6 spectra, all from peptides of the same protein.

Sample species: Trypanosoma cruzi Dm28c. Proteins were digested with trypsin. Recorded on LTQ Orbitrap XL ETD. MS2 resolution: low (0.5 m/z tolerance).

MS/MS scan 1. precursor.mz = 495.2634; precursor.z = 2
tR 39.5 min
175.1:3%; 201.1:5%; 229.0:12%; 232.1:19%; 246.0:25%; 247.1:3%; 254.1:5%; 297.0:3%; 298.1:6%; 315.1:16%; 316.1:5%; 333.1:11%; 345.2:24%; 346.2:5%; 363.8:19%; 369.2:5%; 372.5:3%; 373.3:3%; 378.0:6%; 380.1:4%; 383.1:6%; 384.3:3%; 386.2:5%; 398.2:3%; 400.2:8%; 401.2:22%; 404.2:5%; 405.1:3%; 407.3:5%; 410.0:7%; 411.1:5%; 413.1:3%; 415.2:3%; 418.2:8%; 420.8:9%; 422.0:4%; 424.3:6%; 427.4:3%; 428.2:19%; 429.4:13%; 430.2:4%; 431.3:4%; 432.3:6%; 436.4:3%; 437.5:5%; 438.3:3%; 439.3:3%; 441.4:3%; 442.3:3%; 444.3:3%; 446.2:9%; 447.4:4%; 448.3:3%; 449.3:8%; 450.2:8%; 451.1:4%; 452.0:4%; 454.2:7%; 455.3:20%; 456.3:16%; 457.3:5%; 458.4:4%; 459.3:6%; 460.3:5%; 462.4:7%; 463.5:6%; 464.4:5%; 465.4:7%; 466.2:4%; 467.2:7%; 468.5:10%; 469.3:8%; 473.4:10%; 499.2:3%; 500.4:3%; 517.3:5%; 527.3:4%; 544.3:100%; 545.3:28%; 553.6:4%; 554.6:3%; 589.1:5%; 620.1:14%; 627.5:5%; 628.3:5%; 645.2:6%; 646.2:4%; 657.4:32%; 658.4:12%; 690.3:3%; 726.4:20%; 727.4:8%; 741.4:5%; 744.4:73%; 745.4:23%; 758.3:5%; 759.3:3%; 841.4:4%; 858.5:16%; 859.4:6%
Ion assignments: 175.1 is y1 | 229.0 is b2-NH3 | 232.1 is y2 | 246.0 is b2 | 315.1 is b3-H2O | 333.1 is b3 | 345.2 is y3 | 428.2 is b4-H2O | 446.2 is b4 | 455.3 is y4-H2O | 473.4 is y4 | 499.2 is b5-H2O | 517.3 is b5 | 527.3 is y5-NH3 | 544.3 is y5 | 545.3 is y5 M+1 | 628.3 is b6-NH3 | 645.2 is b6 | 657.4 is y6 | 658.4 is y6 M+1 | 726.4 is y7-H2O | 744.4 is y7 | 745.4 is y7 M+1 | 758.3 is b7 | 759.3 is b7 M+1 | 841.4 is y8-NH3 | 858.5 is y8 | 859.4 is y8 M+1
Best match: MNSLAQLGR, 0.99

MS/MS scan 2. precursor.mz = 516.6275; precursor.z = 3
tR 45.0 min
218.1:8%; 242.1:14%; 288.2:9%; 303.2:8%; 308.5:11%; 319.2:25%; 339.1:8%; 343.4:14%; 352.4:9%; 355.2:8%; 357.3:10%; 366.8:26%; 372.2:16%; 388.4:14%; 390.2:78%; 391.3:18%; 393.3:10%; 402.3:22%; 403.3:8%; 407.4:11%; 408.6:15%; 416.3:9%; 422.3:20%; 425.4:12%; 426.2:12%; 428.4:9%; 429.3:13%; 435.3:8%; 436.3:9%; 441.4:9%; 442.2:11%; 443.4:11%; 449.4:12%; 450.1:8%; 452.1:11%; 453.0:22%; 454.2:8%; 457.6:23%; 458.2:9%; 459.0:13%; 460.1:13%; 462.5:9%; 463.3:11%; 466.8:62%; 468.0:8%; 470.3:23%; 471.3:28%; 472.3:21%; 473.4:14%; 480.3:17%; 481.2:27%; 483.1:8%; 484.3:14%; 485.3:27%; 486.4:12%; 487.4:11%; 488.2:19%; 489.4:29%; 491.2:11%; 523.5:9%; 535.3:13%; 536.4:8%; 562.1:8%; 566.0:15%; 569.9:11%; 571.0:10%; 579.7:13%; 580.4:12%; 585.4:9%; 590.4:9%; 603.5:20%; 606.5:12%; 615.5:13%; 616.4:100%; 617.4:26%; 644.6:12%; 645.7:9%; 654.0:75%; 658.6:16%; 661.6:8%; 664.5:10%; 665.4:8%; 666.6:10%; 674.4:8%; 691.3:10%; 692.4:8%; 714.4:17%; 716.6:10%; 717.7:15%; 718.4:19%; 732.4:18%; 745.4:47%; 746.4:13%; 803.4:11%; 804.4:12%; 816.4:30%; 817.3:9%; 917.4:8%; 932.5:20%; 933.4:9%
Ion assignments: 218.1 is y2 | 242.1 is b2 | 319.2 is y3 | 372.2 is y4-H2O | 390.2 is y4 | 391.3 is y4 M+1 | 402.3 is b7²⁺ | 422.3 is b4-H2O | 466.8 is b8²⁺ | 485.3 is y5-H2O | 523.5 is b9²⁺ | 603.5 is y11²⁺ | 615.5 is b11²⁺ | 616.4 is y6 | 617.4 is y6 M+1 | 654.0 is y12²⁺ | 714.4 is b6-H2O | 732.4 is b6 | 745.4 is y7 | 746.4 is y7 M+1 | 803.4 is b7 | 816.4 is y8 | 817.3 is y8 M+1 | 932.5 is b8 | 933.4 is b8 M+1
Best match: LKTPYEAELIATAK, 0.99

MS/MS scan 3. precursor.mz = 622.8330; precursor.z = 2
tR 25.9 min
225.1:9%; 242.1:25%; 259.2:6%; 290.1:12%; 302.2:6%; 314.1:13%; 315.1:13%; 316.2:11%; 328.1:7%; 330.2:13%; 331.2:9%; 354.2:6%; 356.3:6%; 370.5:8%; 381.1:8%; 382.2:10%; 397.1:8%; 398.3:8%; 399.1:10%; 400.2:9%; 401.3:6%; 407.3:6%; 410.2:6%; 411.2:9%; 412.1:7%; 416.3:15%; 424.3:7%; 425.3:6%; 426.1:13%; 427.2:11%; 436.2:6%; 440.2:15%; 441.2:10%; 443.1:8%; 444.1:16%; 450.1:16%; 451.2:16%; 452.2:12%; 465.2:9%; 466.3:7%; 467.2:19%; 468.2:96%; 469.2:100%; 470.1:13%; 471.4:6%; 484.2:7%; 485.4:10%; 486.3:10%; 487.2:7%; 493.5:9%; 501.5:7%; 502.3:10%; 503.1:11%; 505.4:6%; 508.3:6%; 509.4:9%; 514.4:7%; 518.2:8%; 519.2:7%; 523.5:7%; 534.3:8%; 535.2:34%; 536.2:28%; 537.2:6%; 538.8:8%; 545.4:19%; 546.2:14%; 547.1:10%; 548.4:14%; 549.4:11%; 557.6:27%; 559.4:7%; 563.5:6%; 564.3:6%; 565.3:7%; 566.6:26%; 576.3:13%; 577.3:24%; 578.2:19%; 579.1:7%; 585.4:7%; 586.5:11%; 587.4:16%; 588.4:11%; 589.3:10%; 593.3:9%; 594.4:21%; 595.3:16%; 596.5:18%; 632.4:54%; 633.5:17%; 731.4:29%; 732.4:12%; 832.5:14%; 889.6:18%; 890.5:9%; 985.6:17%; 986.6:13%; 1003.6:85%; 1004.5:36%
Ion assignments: 242.1 is b2 | 356.3 is b3 | 398.3 is y4-H2O | 416.3 is y4 | 486.3 is a5 | 502.3 is y10²⁺ | 514.4 is b5 | 545.4 is y5 | 566.6 is y11²⁺ | 585.4 is a6 | 632.4 is y6 | 633.5 is y6 M+1 | 731.4 is y7 | 732.4 is y7 M+1 | 832.5 is y8 | 889.6 is y9 | 890.5 is y9 M+1 | 985.6 is y10-H2O | 1003.6 is y10 | 1004.5 is y10 M+1
Best match: IQNGTVSEAAVR, 0.99

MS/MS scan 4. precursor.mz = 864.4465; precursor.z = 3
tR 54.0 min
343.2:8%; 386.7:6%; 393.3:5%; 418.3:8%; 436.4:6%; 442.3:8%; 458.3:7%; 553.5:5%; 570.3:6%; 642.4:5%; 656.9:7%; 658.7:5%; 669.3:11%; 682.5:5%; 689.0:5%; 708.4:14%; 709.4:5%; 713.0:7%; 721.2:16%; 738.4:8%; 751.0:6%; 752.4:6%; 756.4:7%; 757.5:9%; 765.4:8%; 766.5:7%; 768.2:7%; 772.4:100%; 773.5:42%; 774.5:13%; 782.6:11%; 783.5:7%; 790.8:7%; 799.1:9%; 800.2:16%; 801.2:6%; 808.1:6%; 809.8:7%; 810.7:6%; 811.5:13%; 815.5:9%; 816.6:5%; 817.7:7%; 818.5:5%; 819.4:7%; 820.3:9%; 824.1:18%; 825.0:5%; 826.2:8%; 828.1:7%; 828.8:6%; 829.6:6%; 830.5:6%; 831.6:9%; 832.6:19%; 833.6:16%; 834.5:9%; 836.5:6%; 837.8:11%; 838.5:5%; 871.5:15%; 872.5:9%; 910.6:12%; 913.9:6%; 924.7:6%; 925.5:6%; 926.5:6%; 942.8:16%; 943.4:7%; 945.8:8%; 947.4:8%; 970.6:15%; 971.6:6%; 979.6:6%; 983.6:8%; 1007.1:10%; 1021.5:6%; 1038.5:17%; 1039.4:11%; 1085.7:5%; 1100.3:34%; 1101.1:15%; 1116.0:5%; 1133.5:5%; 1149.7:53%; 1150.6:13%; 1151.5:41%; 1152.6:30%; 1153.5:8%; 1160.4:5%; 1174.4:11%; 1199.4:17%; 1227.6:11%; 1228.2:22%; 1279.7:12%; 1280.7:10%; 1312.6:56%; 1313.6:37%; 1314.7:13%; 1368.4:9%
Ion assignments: 386.7 is y8²⁺ | 393.3 is b4 | 418.3 is y4 | 656.9 is y13²⁺ | 689.0 is b12²⁺ | 708.4 is b6 | 709.4 is b6 M+1 | 721.2 is y14²⁺ | 765.4 is b7 | 772.4 is y8 | 773.5 is y8 M+1 | 811.5 is b14²⁺ | 871.5 is y9 | 872.5 is y9 M+1 | 910.6 is b16²⁺ | 925.5 is b8 | 942.8 is y18²⁺ | 970.6 is y10 | 971.6 is y10 M+1 | 1007.1 is y19²⁺ | 1038.5 is b9 | 1039.4 is b9 M+1 | 1100.3 is y20²⁺ | 1133.5 is b10-H2O | 1149.7 is y21²⁺ | 1151.5 is b10 | 1152.6 is b10 M+1 | 1199.4 is y22²⁺ | 1227.6 is y23²⁺ | 1279.7 is b11 | 1280.7 is b11 M+1 | 1312.6 is y13 | 1313.6 is y13 M+1
Best match: HGVVWEGC[+57.0215]LLKPNMVVPGAESGVR, 0.99

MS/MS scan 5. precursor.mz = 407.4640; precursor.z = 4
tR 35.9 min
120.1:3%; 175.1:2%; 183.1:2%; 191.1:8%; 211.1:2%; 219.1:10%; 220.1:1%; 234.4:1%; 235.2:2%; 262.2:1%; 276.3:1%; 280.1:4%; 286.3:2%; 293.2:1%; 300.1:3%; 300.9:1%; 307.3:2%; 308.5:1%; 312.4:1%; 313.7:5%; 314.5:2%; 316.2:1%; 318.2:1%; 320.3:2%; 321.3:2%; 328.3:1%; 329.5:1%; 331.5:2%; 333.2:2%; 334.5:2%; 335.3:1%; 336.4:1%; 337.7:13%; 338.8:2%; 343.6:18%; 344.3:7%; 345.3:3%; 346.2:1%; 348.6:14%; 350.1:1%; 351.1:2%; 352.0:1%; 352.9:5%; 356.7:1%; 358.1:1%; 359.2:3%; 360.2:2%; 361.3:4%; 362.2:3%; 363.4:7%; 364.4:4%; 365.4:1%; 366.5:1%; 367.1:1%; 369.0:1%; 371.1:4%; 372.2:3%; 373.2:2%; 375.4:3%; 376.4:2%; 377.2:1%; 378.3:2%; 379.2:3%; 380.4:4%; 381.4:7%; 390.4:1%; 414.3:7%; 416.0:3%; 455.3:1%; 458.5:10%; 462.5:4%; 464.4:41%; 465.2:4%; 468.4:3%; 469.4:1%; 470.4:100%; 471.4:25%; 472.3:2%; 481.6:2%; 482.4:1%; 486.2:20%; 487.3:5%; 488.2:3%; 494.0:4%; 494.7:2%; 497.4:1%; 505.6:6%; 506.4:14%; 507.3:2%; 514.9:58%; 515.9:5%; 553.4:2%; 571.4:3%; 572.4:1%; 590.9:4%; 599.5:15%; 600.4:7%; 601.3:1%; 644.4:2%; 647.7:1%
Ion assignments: 191.1 is a2 | 219.1 is b2 | 337.7 is y8-H2O³⁺ | 343.6 is b7²⁺ or y8³⁺ | 464.4 is y12-H2O³⁺ | 470.4 is y12³⁺ | 486.2 is b5 | 487.3 is b5 M+1 | 514.9 is y8²⁺ | 599.5 is b6 | 600.4 is b6 M+1
Best match: FAPLGLSNTEEHRR, 0.99

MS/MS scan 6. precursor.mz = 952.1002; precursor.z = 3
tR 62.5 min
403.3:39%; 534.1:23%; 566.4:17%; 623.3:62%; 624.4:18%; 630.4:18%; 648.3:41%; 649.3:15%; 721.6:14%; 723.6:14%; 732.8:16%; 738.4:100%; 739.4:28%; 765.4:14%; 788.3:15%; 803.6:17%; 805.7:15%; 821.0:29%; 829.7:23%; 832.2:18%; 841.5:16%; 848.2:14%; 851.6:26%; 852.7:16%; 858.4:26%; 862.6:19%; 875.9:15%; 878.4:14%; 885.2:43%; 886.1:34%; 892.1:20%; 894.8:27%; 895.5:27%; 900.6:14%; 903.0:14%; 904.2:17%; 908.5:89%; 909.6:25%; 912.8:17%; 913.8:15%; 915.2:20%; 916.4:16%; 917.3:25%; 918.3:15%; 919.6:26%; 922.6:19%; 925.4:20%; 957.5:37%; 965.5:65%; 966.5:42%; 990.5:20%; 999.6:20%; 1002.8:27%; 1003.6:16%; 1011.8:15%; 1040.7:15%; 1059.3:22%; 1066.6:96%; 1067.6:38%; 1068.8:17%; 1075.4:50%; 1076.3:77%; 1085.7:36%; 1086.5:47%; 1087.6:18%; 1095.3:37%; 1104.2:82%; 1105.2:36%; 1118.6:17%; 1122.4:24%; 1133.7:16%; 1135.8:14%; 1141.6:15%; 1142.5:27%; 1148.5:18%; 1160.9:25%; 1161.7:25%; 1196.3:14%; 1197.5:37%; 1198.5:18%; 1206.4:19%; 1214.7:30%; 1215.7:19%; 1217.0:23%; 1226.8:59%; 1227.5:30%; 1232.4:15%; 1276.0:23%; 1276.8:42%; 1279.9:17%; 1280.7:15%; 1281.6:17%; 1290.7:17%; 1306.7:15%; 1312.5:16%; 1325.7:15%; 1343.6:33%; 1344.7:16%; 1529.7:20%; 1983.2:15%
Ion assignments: 403.3 is y3 | 566.4 is y4 | 623.3 is y5 | 624.4 is y5 M+1 | 630.4 is b6-H2O | 648.3 is b6 | 649.3 is b6 M+1 | 738.4 is y6 | 739.4 is y6 M+1 | 765.4 is b15²⁺ | 821.0 is y15²⁺ | 829.7 is b16²⁺ | 851.6 is y7 | 852.7 is y7 M+1 | 858.4 is b8 | 885.2 is y17²⁺ | 908.5 is y8 | 909.6 is y8 M+1 | 957.5 is b9 | 965.5 is y9 | 966.5 is y9 M+1 | 1059.3 is b21²⁺ | 1066.6 is y10 | 1067.6 is y10 M+1 | 1086.5 is b10 | 1087.6 is b10 M+1 | 1104.2 is y21²⁺ | 1197.5 is y11 | 1198.5 is y11 M+1 | 1214.7 is b12 | 1215.7 is b12 M+1 | 1226.8 is b24²⁺ | 1325.7 is y12 | 1343.6 is b13 | 1344.7 is b13 M+1 | 1529.7 is b15
Best match: TDM[+15.9949]GLNPLVEGAEGEQMTGGLDGYVER, 0.99

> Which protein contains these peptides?
Fructose-bisphosphate aldolase (TCDM_01107, V5DRF2).

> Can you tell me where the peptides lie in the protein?
LKTPYEAELIATAK (18-31), FAPLGLSNTEEHRR (54-67), TDMGLNPLVEGAEGEQMTGGLDGYVER (118-144), IQNGTVSEAAVR (164-175), HGVVWEGCLLKPNMVVPGAESGVR (230-253), MNSLAQLGR (344-352).

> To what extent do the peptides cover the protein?
100 of 375 amino acid residues (27%).